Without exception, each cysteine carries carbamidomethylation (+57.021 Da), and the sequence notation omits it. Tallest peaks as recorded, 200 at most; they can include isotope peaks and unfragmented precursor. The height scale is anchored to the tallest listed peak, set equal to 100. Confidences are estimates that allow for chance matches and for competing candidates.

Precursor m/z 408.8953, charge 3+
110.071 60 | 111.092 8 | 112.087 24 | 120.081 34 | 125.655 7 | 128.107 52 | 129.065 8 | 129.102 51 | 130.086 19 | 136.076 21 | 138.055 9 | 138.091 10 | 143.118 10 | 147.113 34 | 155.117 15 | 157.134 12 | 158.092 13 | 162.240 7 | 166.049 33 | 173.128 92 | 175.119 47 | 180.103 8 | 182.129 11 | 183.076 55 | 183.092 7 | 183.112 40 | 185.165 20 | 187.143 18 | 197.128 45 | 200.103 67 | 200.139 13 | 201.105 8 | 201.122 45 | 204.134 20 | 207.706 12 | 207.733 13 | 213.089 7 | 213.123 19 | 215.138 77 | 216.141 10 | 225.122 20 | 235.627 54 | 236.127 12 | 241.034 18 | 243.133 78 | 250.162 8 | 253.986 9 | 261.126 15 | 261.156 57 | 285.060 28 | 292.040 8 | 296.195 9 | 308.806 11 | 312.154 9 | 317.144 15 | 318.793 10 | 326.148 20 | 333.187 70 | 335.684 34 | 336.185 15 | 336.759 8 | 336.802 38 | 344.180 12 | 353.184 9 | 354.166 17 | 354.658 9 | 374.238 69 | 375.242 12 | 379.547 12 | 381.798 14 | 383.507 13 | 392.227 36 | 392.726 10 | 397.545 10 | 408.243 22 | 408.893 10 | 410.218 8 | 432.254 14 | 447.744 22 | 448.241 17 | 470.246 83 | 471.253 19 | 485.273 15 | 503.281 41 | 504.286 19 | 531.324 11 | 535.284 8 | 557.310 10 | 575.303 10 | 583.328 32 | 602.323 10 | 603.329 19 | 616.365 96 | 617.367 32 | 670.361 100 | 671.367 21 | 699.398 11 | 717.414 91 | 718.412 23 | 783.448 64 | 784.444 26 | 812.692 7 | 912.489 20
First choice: AQLELSLHGTR
Reliability: near certain, 99%
Could also be: none found
Modified residues: none
Calculated monoisotopic mass: 1223.6622 Da
Bond coverage: 8 of 10
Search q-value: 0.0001
Explained peaks:
- Imm-H, 110.071
- Imm-R-NH3, 112.087
- y1-NH3, 158.092
- y1, 175.119
- b2-NH3, 183.076
- b2, 200.103
- b2 iso1, 201.105
- y4²⁺, 235.627
- y4²⁺ iso1, 236.127
- y3, 333.187
- y6²⁺, 335.684
- y6²⁺ iso1, 336.185
- y7²⁺, 392.227
- y7²⁺ iso1, 392.726
- p³⁺, 408.893
- y8-H2O²⁺, 447.744
- y8-H2O²⁺ iso1, 448.241
- y4, 470.246
- y4 iso1, 471.253
- y5, 583.328
- y6, 670.361
- y6 iso1, 671.367
- y7, 783.448
- y7 iso1, 784.444
- y8, 912.489

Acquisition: The enzyme used for digestion was trypsin. The instrument in this experiment was Q Exactive; ions were fragmented by HCD.